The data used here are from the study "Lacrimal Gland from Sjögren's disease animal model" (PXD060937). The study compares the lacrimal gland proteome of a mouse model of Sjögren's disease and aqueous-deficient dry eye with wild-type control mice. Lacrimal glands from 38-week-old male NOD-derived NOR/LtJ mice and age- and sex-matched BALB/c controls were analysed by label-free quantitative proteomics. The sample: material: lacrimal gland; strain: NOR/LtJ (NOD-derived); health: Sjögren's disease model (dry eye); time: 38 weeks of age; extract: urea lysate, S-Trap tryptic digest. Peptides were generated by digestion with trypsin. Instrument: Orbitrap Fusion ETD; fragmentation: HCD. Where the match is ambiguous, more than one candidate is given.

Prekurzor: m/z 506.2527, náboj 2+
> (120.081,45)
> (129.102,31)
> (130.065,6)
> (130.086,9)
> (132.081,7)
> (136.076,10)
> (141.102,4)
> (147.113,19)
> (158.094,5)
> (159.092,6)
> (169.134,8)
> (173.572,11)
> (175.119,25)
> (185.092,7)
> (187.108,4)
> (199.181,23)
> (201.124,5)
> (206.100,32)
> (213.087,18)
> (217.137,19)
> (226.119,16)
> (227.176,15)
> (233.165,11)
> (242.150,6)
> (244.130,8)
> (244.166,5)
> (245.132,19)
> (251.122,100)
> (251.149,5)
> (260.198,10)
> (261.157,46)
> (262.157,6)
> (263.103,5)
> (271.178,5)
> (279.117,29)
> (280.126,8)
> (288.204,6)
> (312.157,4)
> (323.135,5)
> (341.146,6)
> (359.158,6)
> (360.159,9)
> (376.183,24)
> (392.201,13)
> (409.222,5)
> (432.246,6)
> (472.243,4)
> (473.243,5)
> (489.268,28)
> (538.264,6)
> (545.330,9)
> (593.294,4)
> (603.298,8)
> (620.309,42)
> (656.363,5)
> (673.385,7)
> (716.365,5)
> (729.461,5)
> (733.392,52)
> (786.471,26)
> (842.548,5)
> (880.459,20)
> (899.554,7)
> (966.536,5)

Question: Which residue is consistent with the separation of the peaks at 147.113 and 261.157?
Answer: The spacing comes out at 114.044. That corresponds to asparagine (N), residue mass 114.043.

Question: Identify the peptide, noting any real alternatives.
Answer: MFLMLDNK
Assignment confidence: almost certain
Lower-ranked matches: -

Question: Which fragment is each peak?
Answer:
m/z 251.122: a2
m/z 733.392: y6
m/z 261.157: y2
m/z 120.081: imm(F)
m/z 620.309: y5
m/z 129.102: y1-H2O
m/z 279.117: b2
m/z 489.268: y4
m/z 376.183: y3
m/z 880.459: y7
m/z 245.132: int LM
m/z 147.113: y1
m/z 217.137: int LM-CO
m/z 392.201: b3
m/z 360.159: int MLD
m/z 130.086: y1-NH3
m/z 244.130: y2-NH3
m/z 359.158: y3-NH3
m/z 473.243: int LMLD
m/z 716.365: y6-NH3
m/z 472.243: y4-NH3

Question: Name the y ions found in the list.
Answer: y1, y2, y3, y4, y5, y6 and y7.

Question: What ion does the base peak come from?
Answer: m/z 251.122 is due to a2, that is, the first 2 residues (MF), charge 1+, minus CO.